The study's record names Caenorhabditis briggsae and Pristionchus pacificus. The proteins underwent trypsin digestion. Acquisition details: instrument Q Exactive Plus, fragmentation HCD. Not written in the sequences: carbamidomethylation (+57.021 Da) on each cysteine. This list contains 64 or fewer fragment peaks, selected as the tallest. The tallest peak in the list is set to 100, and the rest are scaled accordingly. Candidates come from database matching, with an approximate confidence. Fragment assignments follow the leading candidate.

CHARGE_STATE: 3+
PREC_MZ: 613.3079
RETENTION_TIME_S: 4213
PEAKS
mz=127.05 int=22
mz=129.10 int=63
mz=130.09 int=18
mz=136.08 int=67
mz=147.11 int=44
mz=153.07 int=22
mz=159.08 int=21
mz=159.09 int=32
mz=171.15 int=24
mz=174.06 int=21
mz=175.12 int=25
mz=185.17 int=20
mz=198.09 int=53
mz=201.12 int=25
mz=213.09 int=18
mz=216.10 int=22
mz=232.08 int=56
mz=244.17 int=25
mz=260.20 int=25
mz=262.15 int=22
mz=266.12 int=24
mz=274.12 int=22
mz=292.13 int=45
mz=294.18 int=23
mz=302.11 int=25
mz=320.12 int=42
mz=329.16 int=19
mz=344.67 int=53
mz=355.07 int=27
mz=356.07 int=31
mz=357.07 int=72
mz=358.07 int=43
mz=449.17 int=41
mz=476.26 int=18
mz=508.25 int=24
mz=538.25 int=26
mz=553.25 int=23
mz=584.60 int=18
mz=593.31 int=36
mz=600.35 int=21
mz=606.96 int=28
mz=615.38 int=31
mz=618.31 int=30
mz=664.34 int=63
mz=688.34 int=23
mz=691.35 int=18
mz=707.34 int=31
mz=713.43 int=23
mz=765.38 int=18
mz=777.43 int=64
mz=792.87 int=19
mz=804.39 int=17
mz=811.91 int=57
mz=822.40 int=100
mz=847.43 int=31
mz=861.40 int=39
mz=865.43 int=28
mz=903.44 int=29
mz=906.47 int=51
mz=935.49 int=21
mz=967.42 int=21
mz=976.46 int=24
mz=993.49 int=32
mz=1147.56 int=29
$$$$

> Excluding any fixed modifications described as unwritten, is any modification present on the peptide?
No, nothing to report.

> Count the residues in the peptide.
Number of residues: 17.

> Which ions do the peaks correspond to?
147.11 is y1; 260.20 is y2; 618.31 is y5; 765.38 is y6; 822.40 is y7; 935.49 is y8; 1147.56 is y10; 811.91 is y14(2+); 847.43 is y15(2+); 216.10 is b3; 691.35 is b7; 903.44 is b9; 129.10 is y1-H2O; 130.09 is y1-NH3; 804.39 is y7-H2O; 127.05 is b2-H2O; 198.09 is b3-H2O; 476.26 is internal PLHQ; 688.34 is internal PLHQPD

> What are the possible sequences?
#1 GSAPLHQPDIGFNEDLK: firm

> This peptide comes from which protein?
Innexin (WBGene00098835, A0A2A6CCJ7, Pristionchus pacificus), residues 375 to 391.

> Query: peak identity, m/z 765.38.
mz=765.38; ion=y6; description=the last 6 residues (FNEDLK), charge 1+